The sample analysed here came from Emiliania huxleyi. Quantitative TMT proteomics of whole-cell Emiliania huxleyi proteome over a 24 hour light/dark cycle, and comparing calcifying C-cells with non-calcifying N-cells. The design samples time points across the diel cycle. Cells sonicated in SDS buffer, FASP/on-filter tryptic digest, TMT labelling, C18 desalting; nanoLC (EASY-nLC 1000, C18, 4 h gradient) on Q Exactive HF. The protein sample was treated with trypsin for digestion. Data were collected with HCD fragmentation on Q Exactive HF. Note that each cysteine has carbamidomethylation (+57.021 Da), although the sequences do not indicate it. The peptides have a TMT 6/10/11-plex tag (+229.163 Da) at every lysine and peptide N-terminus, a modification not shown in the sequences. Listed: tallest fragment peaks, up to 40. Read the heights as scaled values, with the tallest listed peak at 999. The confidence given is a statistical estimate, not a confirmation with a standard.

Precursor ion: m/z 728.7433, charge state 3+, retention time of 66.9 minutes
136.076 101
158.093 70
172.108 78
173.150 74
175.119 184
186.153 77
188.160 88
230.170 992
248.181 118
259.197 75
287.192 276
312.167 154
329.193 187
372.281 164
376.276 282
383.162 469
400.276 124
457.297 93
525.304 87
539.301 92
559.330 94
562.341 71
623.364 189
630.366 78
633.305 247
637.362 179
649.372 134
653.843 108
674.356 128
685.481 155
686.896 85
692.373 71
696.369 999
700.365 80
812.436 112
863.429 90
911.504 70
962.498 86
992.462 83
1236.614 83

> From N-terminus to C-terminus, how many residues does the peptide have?
It has 15 residues.

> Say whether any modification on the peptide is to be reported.
No modification to report.

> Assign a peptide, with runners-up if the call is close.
{"GSGSDKSPVVYSGEK": "99%"}

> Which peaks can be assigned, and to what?
230.170  whole tag
376.276  y1
287.192  b1
633.305  b5
637.362  b9^2
649.372  y4
812.436  y5
136.076  immonium Y
539.301  b7^2
686.896  b10^2
259.197  a1
562.341  y3
911.504  y6

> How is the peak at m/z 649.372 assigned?
At m/z 649.372 the ion is y4, which denotes the last 4 residues (SGEK), charge 1+.

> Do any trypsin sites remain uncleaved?
Total missed: 1 (after K6).